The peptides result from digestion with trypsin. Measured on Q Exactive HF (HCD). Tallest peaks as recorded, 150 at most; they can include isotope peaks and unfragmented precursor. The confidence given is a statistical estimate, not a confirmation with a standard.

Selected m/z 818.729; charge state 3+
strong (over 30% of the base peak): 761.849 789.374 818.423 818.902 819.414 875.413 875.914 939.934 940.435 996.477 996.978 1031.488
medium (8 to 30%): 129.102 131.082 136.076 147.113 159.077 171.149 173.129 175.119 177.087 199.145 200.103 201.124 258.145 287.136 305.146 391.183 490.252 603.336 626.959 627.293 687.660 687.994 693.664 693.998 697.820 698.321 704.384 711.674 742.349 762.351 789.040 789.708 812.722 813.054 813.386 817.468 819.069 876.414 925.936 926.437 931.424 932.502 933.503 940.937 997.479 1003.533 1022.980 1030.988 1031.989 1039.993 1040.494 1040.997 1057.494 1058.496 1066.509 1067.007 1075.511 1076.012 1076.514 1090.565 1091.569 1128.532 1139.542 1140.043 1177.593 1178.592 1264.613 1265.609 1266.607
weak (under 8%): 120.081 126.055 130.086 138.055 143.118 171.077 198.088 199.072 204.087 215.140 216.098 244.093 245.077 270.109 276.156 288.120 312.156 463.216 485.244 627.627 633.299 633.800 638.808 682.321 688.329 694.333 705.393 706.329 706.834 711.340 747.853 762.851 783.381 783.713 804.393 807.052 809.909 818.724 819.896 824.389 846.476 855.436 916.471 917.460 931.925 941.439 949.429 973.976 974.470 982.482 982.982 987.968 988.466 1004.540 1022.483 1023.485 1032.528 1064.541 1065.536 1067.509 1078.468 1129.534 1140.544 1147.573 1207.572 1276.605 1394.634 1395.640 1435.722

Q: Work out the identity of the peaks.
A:
- 177.087: y_2
- 305.146: y_3
- 463.216: y_5
- 485.244: b_4
- 742.349: b_6
- 855.436: b_7
- 1057.494: b_9
- 1128.532: b_10
- 633.299: b_11^2
- 1394.634: b_12
- 697.820: b_12^2
- 761.849: b_13^2
- 875.413: b_15^2
- 939.934: b_16^2
- 996.477: b_17^2
- 1039.993: b_18^2
- 1075.511: b_19^2
- 1139.542: b_20^2
- 159.077: y_2-18
- 287.136: y_3-18
- 288.120: y_3-17
- 747.853: y_14-18^2
- 931.424: b_16-17^2
- 987.968: b_17-17^2
- 1030.988: b_18-18^2
- 1066.509: b_19-18^2
- 812.722: precursor-18^3
- 818.724: precursor^3
- 173.129: LS-28 internal
- 198.088: QS-18 internal
- 200.103: QA internal
- 201.124: LS internal
- 216.098: QS internal
- 244.093: NE internal
- 633.800: b_11^2 M+1
- 698.321: b_12^2 M+1
- 762.351: b_13^2 M+1
- 762.851: b_13^2 M+2
- 813.054: precursor-18^3 M+1
- 813.386: precursor-18^3 M+2
- 875.914: b_15^2 M+1
- 876.414: b_15^2 M+2
- 931.925: b_16-17^2 M+1
- 940.435: b_16^2 M+1
- 940.937: b_16^2 M+2
- 941.439: b_16^2 M+3
- 988.466: b_17-17^2 M+1
- 996.978: b_17^2 M+1
- 997.479: b_17^2 M+2
- 1031.488: b_18-18^2 M+1
- 1031.989: b_18-18^2 M+2
- 1040.494: b_18^2 M+1
- 1040.997: b_18^2 M+2
- 1058.496: b_9 M+1
- 1067.007: b_19-18^2 M+1
- 1067.509: b_19-18^2 M+2
- 1076.012: b_19^2 M+1
- 1076.514: b_19^2 M+2
- 1129.534: b_10 M+1
- 1140.043: b_20^2 M+1
- 1140.544: b_20^2 M+2
- 1395.640: b_12 M+1

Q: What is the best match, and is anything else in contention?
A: RQAEQELSDAHEQLNELSAQSA, 99%